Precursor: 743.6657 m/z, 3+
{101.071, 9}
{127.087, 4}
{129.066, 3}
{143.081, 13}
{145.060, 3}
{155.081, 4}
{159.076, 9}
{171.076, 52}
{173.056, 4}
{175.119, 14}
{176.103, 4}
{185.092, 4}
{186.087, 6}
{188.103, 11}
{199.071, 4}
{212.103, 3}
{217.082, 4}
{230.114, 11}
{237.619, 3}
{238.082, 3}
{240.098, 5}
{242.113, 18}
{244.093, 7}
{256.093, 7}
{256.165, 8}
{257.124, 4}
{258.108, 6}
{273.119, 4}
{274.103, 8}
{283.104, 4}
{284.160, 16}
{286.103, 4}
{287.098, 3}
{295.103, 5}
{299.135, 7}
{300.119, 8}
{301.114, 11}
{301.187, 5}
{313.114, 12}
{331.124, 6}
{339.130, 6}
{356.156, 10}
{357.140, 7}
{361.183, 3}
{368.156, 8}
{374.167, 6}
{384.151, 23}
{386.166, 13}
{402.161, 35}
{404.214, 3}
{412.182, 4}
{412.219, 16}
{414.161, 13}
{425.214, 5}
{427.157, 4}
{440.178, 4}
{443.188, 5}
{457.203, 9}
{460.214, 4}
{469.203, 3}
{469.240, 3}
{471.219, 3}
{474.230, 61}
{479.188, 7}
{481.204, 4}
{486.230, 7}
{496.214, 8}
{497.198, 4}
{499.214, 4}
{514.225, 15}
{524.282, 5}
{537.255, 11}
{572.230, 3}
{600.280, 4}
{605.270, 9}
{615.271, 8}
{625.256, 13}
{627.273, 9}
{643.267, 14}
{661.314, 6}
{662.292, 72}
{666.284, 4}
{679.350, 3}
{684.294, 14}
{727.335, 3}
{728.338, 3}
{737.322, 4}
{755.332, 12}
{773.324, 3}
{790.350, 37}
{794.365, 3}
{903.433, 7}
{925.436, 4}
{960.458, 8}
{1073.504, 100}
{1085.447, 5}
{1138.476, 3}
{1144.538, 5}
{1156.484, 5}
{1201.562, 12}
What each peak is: 175.12: y1 +R, 361.18: y3 +GE, 474.23: y4 +P(ox), 237.62: y4++, 605.27: y5 +M, 662.29: y6 +G, 790.35: y7 +Q, 903.43: y8 +L, 960.46: y9 +G, 1073.50: y10 +P(ox), 537.26: y10++, 1144.54: y11 +A, 1201.56: y12 +G, 173.06: b2 +GD, 274.10: b3 +T, 331.12: b4 +G, 402.16: b5 +A, 572.23: b7 +P(ox)G, 643.27: b8 +A, 1085.45: b13, 1156.48: b14 +A, 457.20: y4-NH3, 773.32: y7-NH3, 728.34: y15-H2O++, 256.09: b3-H2O, 313.11: b4-H2O, 384.15: b5-H2O, 497.20: b6-H2O, 625.26: b8-H2O, 1138.48: b14-H2O, 145.06: a2, 374.17: a5, 615.27: a8, 129.07: internal GA, 143.08: internal P(ox)G-CO, 159.08: internal TG, 171.08: internal P(ox)G, 185.09: internal AP(ox), 186.09: internal QG, 199.07: internal DT-H2O, 212.10: internal TGA-H2O, 217.08: internal DT, 230.11: internal TGA, 240.10: internal P(ox)GS-H2O, 242.11: internal GAP(ox), 257.12: internal QGA, 258.11: internal P(ox)GS, 273.12: internal GSQ, 284.16: internal P(ox)GL, 299.14: internal GAP(ox)G, 300.12: internal P(ox)GE, 386.17: internal P(ox)GSQ, 412.18: internal P(ox)GAP(ox)G, 412.22: internal P(ox)GLQ, 443.19: internal P(ox)GSQG, 469.24: internal P(ox)GLQG, 499.21: internal P(ox)GAP(ox)GS, 514.23: internal P(ox)GSQGA, 600.28: internal P(ox)GLQGM, 101.07: Q immonium
Peptide call: GDTGAP(ox)GAP(ox)GSQGAP(ox)GLQGMP(ox)GER
P(correct): 70%
Precursor neutral mass: 2227.975 Da

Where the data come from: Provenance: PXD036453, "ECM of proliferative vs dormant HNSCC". Organisms in this study: Homo sapiens and Mus musculus. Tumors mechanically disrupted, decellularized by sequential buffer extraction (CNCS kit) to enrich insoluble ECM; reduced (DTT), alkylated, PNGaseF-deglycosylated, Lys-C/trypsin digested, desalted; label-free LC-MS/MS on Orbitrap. The sample: strain: HEp3; material: tumor xenograft; health: head and neck squamous cell carcinoma; tumor state: proliferative; extract: decellularized ECM-enriched insoluble fraction. Cleaved with trypsin. Instrument | LTQ Orbitrap Velos.